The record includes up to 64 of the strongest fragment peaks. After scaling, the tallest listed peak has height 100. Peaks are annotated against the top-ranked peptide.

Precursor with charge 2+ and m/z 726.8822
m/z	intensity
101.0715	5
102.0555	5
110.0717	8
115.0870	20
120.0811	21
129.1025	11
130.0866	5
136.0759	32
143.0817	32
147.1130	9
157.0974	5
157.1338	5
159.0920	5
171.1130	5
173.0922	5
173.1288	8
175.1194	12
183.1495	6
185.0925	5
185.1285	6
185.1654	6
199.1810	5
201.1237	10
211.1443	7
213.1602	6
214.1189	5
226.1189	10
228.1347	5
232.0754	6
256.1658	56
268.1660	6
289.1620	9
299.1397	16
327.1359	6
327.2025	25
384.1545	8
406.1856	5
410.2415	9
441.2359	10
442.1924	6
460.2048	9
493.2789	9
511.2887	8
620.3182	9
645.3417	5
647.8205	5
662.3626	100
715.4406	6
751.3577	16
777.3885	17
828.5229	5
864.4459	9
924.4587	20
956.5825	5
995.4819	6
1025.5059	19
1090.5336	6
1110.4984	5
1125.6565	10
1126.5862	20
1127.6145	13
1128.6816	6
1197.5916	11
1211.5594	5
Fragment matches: 115.09 = a1, 120.08 = Imm-F, 136.08 = Imm-Y, 143.08 = b1, 157.13 = int. LA-CO, 171.11 = int. LG, 173.09 = int. AT, 175.12 = y1, 185.13 = int. LA, 228.13 = int. LGG, 256.17 = b2, 289.16 = y3, 327.20 = b3, 410.24 = b4-H2O, 511.29 = b5-H2O, 645.34 = y6-NH3, 662.36 = y6, 777.39 = y7, 924.46 = y8, 1025.51 = y9, 1197.59 = y11
Proposed peptide: (+43.01)-VLATTFDPYLGGR (prob. 99%)
Modifications: carbamylation on the N-terminus
Formula: C66H101N17O20
Calculated monoisotopic mass: 1451.7409 Da
Error: +6.2 ppm
Cleavages seen: 9 of 12
From protein: Heat shock 70 kDa protein 4L (HSPA4L, O95757)
Location: 222-234
Protein's organism: Homo sapiens
Order not shown by the fragments: P8-L10

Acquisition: The origin of the sample is Homo sapiens. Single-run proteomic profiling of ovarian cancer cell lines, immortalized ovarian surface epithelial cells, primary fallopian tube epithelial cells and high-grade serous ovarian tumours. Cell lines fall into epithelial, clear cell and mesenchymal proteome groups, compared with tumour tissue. Recorded for this sample: material: cell line; strain: SNU119. Protease for the digest: trypsin. Method used for fragmentation: HCD.